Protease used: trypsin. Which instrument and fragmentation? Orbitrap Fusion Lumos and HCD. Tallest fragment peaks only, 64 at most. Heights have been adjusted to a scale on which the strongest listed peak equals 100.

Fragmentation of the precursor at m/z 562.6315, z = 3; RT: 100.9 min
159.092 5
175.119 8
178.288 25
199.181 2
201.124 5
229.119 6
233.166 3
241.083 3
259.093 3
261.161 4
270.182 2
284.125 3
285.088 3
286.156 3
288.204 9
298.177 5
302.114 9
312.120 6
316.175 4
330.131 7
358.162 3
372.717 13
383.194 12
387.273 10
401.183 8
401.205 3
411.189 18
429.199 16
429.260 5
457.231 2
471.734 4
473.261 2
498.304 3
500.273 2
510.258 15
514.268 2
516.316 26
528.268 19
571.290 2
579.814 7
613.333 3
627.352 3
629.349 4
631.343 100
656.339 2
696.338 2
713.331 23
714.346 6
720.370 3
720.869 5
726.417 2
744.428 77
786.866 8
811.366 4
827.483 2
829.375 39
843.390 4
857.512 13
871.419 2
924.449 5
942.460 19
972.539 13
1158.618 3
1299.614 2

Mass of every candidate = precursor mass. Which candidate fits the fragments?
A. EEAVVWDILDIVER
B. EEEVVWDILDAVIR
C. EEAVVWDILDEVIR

Answer: C

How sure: confident
Marked peaks:
631.34: y5
744.43: y6
829.38: b7
516.32: y4
528.27: b5
942.46: b8
411.19: b4-H2O
429.20: b4
510.26: b5-H2O
972.54: y8
857.51: y7
372.72: y6²⁺
387.27: y3
288.20: y2
302.11: int(WD)
401.18: int(VWD)
175.12: y1
330.13: b3
579.81: y9²⁺
312.12: b3-H2O
229.12: int(DI)
714.35: b6
159.09: immonium W
924.45: b8-H2O
429.26: y7²⁺
201.12: int(DI-CO)
629.35: y10²⁺
811.37: b7-H2O
316.18: y5²⁺
286.16: int(VW)
259.09: b2
358.16: int(LDE)
401.21: a4
241.08: b2-H2O
498.30: y4-H2O
1158.62: y9
613.33: y5-H2O
696.34: b6-H2O
500.27: a5
270.18: int(AVV)
514.27: int(VWDI)
457.23: int(DILD)
1299.61: b11
726.42: y6-H2O